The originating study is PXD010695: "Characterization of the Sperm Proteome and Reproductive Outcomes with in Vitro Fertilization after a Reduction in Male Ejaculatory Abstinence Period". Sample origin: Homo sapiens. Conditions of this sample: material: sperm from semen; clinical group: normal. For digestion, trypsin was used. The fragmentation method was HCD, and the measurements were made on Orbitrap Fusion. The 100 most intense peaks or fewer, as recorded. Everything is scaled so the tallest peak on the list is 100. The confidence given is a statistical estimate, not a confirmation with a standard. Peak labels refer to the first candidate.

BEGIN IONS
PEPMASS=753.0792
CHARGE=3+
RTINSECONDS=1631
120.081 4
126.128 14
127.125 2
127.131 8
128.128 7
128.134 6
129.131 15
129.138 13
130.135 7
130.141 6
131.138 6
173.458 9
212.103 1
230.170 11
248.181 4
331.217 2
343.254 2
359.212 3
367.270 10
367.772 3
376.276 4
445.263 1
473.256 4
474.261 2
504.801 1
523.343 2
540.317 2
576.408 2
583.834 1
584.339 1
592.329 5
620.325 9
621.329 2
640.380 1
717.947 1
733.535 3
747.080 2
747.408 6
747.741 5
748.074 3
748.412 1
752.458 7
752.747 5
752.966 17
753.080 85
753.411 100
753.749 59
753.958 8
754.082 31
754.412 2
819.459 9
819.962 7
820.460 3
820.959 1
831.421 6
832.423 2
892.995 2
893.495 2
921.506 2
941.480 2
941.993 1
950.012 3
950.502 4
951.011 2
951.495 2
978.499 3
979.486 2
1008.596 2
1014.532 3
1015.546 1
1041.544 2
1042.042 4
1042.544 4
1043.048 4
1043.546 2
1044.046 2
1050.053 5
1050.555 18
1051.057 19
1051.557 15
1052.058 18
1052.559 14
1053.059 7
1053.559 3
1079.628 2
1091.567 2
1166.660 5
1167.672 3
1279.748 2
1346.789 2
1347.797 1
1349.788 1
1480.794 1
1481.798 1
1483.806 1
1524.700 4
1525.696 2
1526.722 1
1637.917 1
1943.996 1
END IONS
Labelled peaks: y(1) +K(+229.16) 376.28, y(2) +K(+229.16) 733.54, y(2)^2 367.27, y(4) +C(+57.02)D 1008.60, y(4)^2 504.80, y(5) +A 1079.63, y(5)^2 540.32, y(6) +S 1166.66, y(6)^2 583.83, y(7) +L 1279.75, y(7)^2 640.38, y(10) +PNF 1637.92, y(10)^2 819.46, y(11)^2 +F 893.00, y(12)^2 +N 950.01, b(1) +(+229.16)-E 359.21, b(2) +N 473.26, b(3) +F 620.33, b(5) +PN 831.42, b(6) +F 978.50, b(7) +L 1091.57, b(11) 1524.70, b(12)^2 +K(+229.16) 941.48, a(1) 331.22, a(2) 445.26, a(3) 592.33, prec-H2O^3 747.08, prec-NH3^3 747.41, prec^3 753.08, int. PN 212.10, imm F 120.08, intact tag 230.17, reporter ion 126.13, reporter ion 127.13, reporter ion 127.13, reporter ion 128.13, reporter ion 128.13, reporter ion 129.13, reporter ion 129.14, reporter ion 130.14, reporter ion 130.14, reporter ion 131.14, y(2)^2 M+1 367.77, b(2) M+1 474.26, y(6)^2 M+1 584.34, b(3) M+1 621.33, prec-NH3^3 M+1 747.74, prec-NH3^3 M+2 748.07, prec-NH3^3 M+3 748.41, prec^3 M+1 753.41, prec^3 M+2 753.75, prec^3 M+3 754.08, y(10)^2 M+1 819.96, y(10)^2 M+2 820.46, y(10)^2 M+3 820.96, b(5) M+1 832.42, y(11)^2 M+1 893.50, y(6) M+1 1167.67, b(11) M+1 1525.70
First choice: (+229.16)-ENFPNFLSAC(+57.02)DK(+229.16)K(+229.16) (confidence 99%)
Chemical formula: C93[13C]12H164N21[15N]3O28S; Calculated mass: 2256.2181 Da; Mass error: -1.0 ppm; Neutral mass: 2256.216 Da; Stretches of unproven order: P4-N5, C10-D11